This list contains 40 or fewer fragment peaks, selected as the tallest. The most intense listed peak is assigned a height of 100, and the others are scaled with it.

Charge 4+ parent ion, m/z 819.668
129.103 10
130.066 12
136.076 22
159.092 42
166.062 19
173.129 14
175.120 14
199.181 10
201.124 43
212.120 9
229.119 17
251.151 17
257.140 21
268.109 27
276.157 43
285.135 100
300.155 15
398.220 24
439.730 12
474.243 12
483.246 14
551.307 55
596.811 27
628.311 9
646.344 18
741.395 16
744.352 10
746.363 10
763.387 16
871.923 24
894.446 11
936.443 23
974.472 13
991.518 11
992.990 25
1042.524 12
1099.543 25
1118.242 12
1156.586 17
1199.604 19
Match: FHLTEIHSLNVLEGSWILYEMPN[+0.9840]YRGR
How sure: confident, 99%
Mods: deamidation on N23
Elemental formula: C150H223N39O42S
Theoretical neutral mass: 3274.6234 Da
Backbone bonds with an ion: 14 of 26
Organism: Homo sapiens
Measured neutral mass: 3274.643 Da
Peak identities: Y immonium = 136.076, W immonium = 159.092, int. SL-CO = 173.129, y1 = 175.120, int. SL = 201.124, int. HL = 251.151, a2 = 257.140, y4++ = 276.157, b2 = 285.135, int. LEG = 300.155, b3 = 398.220, b7++ = 439.730, b8-H2O++ = 474.243, b8++ = 483.246, y4 = 551.307, b10++ = 596.811, b5 = 628.311, b11++ = 646.344, b6 = 741.395, y6-NH3 = 746.363, y6 = 763.387, y14++ = 871.923, y15++ = 936.443, y16++ = 992.990, y17++ = 1042.524, y18++ = 1099.543, y20++ = 1199.604

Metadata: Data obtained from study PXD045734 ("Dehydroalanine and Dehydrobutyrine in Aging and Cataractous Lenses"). The sample material stems from Homo sapiens. Sample conditions: material: lens fiber cells; extract: urea-insoluble fraction; lens region: inner nucleus. Digested with trypsin. Mass spectrometer: Q Exactive. Fragmentation method: HCD.